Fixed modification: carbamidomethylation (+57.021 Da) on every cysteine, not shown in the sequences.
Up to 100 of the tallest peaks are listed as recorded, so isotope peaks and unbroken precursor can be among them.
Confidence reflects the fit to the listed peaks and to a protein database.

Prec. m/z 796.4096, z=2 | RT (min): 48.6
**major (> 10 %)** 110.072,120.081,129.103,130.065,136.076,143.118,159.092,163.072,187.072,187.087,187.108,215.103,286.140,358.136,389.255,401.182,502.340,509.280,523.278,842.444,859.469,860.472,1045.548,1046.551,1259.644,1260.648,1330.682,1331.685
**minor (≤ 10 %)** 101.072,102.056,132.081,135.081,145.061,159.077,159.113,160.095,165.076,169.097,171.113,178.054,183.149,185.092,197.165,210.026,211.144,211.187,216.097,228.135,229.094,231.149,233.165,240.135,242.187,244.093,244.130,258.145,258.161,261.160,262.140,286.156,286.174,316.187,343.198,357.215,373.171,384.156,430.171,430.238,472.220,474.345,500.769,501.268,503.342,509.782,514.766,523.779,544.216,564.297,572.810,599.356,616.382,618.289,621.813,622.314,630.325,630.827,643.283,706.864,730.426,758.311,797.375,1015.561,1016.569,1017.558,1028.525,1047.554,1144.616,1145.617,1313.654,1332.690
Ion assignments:
163.072 → y2
262.140 → y3
242.187 → b2
389.255 → b3
502.340 → b4
616.382 → b5
730.426 → b6
859.469 → b7
430.238 → b7++
1045.548 → b8
523.278 → b8++
1144.616 → b9
572.810 → b9++
1259.644 → b10
630.325 → b10++
1330.682 → b11
145.061 → y2-H2O
244.130 → y3-H2O
599.356 → b5-NH3
842.444 → b7-NH3
1028.525 → b8-NH3
514.766 → b8-NH3++
564.297 → b9-NH3++
621.813 → b10-NH3++
1313.654 → b11-NH3
706.864 → b12-NH3++
474.345 → a4
1017.558 → a8
143.118 → internal AV-CO
159.077 → internal DA-CO
159.113 → internal VS-CO
169.097 → internal VS-H2O
171.113 → internal AV
187.072 → internal DA
187.108 → internal VS
215.103 → internal VD
216.097 → internal NE-CO
228.135 → internal IN
229.094 → internal NN
233.165 → internal LF-CO
240.135 → internal AVS-H2O
244.093 → internal NE
258.145 → internal AVS
258.161 → internal WV-CO
261.160 → internal LF
286.140 → internal VDA
286.156 → internal WV
358.136 → internal NNE
373.171 → internal DAVS
401.182 → internal WVD
430.171 → internal NEW
472.220 → internal WVDA
544.216 → internal NNEW
102.056 → immonium E
120.081 → immonium F
159.092 → immonium W
160.095 → immonium W isotope
503.342 → b4 isotope
523.779 → b8++ isotope
622.314 → b10-NH3++ isotope
630.827 → b10++ isotope
860.472 → b7 isotope
1046.551 → b8 isotope
1047.554 → b8 2nd isotope
1145.617 → b9 isotope
1260.648 → b10 isotope
1331.685 → b11 isotope
1332.690 → b11 2nd isotope
Proposed peptide: KLFINNEWVDAVSG, 99%
Mods: none; Formula: C73H110N18O22; Monoisotopic mass: 1590.8042 Da; Precursor mass error: +0.3 ppm; Intensity explained: 76%; Bonds covered: 11 of 13; Observed mass: 1590.805 Da; Order not fixed by the main ion series: K1-L2, S13-G14

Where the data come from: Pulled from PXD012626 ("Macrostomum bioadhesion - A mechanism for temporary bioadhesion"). Derived from Macrostomum lignano. Experimental condition: strain: DV1; material: tail tissue; extract: deglycosylated. The proteins had been digested by Lys-N. The peptide ions were fragmented by HCD; the mass spectrometer was Q Exactive.